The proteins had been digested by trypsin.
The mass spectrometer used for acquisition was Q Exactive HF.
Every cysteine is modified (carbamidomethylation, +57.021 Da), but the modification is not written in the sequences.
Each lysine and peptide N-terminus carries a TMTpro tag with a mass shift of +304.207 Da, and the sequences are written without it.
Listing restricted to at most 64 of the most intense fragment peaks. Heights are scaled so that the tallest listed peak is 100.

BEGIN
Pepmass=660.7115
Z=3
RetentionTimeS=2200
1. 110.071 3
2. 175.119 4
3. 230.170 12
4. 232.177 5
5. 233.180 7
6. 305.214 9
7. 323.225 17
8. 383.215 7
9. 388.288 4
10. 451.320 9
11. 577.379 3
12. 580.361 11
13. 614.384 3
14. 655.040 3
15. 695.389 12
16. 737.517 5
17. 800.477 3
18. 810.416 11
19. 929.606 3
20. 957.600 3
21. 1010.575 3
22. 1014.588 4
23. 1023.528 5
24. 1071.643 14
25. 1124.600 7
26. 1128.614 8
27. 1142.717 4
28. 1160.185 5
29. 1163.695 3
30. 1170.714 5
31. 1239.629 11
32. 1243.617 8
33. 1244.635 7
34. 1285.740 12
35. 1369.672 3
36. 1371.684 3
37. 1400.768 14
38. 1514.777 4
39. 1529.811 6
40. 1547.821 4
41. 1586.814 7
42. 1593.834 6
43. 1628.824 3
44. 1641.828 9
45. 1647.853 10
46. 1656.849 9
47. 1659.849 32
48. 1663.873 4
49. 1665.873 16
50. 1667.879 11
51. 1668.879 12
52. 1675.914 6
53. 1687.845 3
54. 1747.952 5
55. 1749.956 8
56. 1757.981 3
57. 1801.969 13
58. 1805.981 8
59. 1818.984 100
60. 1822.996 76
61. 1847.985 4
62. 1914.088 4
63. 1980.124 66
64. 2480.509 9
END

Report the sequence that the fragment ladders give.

The precursor appears at m/z 660.7115 with charge 3+; its neutral mass is 1979.113 Da.

Series: y; read from: C-terminus; start: water plus a proton (19.018):
y1 451.320: +432.302 = K(+304.21)
y2 580.361: +129.041 = E
y3 695.389: +115.028 = D
y4 810.416: +115.027 = maybe D
y6 1023.528: +213.112 = maybe G + R, or N + V; order not shown
y8 1243.617: +220.089 = maybe G + Y; order not shown
From the final y ion to the full peptide (MH+): 736.50 = K(+304.21) with the terminal +304.21

The b-ion series, read from the N-terminus, with a start of 1.007 (one proton):
b1 737.517: +736.510 = K(+304.21) with the terminal +304.21
b3 957.600: +220.083 = maybe G + Y; order not shown
b4 1071.643: +114.043 = N
b5 1170.714: +99.071 = V
b6 1285.740: +115.026 = maybe D
b7 1400.768: +115.028 = D
b8 1529.811: +129.043 = E
Last b ion to whole peptide (MH+, less water): 432.30 = K(+304.21)

Result: K<gap 220.083>NV<gap 115.026>DEK, incomplete where a mass is shown.

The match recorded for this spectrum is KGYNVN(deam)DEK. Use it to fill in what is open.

GY accounts for the 220.083 gap (calc. 220.085).
N(deam) accounts for the 115.026 gap (calc. 115.027).
Total: 1979.115 Da calculated, 1979.113 Da from the precursor.

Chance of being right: 0.99
Labelled peaks: 305.214 is tag ion, 451.320 is y(1), 580.361 is y(2), 655.040 is precursor-NH3^3, 695.389 is y(3), 737.517 is b(1), 810.416 is y(4), 929.606 is a(3), 957.600 is b(3), 1023.528 is y(6), 1071.643 is b(4), 1142.717 is a(5), 1170.714 is b(5), 1243.617 is y(8), 1285.740 is b(6), 1400.768 is b(7), 1529.811 is b(8), 1980.124 is precursor